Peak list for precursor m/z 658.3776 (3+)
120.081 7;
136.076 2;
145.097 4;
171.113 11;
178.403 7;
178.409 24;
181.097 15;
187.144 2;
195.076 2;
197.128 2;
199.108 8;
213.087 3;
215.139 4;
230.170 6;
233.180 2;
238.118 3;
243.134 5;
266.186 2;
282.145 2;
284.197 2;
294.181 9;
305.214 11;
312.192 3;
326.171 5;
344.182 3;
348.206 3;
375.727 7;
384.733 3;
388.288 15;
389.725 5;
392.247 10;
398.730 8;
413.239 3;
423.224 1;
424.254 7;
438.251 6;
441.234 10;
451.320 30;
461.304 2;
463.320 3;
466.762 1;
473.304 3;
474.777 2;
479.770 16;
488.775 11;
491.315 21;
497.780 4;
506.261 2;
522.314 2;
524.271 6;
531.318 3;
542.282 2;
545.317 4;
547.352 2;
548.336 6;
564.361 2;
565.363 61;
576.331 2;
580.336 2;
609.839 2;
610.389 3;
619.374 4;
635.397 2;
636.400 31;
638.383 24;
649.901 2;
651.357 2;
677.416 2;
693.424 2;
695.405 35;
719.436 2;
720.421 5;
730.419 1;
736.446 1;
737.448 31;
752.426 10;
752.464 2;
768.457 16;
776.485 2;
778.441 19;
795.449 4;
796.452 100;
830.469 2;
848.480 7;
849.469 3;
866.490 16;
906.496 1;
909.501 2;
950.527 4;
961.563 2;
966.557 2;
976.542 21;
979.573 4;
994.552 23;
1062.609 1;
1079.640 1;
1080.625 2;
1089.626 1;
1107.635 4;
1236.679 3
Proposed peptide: [TMTpro]-SVFGTPTLETANK[TMTpro] (99%)
Mods: a TMTpro tag on the N-terminus and a TMTpro tag on K13 | Elemental formula: C76[13C]14H147N17[15N]4O27 | Matched intensity: 74% | Protein's organism: Homo sapiens | Precursor neutral mass: 1972.111 Da
Ions assigned:
m/z 796.452: b5
m/z 565.363: y2
m/z 695.405: b4
m/z 636.400: y3
m/z 737.448: y4
m/z 451.320: y1
m/z 638.383: b3
m/z 994.552: b7
m/z 976.542: b7-18
m/z 491.315: b2
m/z 778.441: b5-18
m/z 768.457: a5
m/z 866.490: y5
m/z 181.097: int. TP-18
m/z 305.214: tag ion
m/z 171.113: int. TP-28
m/z 441.234: int. PTLE
m/z 392.247: b1
m/z 294.181: int. PTL-18
m/z 199.108: int. TP
m/z 848.480: y5-18
m/z 120.081: imm. F
m/z 548.336: y2-17
m/z 326.171: int. TLE-18
m/z 243.134: int. LE
m/z 720.421: y4-17
m/z 619.374: y3-17
m/z 1107.635: b8
m/z 215.139: int. TL
m/z 979.573: y6
m/z 849.469: y5-17
m/z 610.389: a3
m/z 344.182: int. TLE
m/z 413.239: int. TPTL
m/z 312.192: int. PTL
m/z 1236.679: b9
m/z 473.304: b2-18
m/z 463.320: a2
m/z 542.282: int. PTLET
m/z 1080.625: y7
m/z 719.436: y4-18
m/z 187.144: int. TL-28
m/z 197.128: int. TL-18
m/z 961.563: y6-18
m/z 580.336: y8-18^2
m/z 966.557: a7
m/z 547.352: y2-18
m/z 1079.640: a8
m/z 1089.626: b8-18
m/z 1062.609: y7-18

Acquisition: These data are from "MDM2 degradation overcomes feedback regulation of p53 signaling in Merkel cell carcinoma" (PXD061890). The sample originates from Homo sapiens. Peptides were produced with trypsin as the protease. MS instrument: Orbitrap Fusion Lumos | fragmentation: HCD.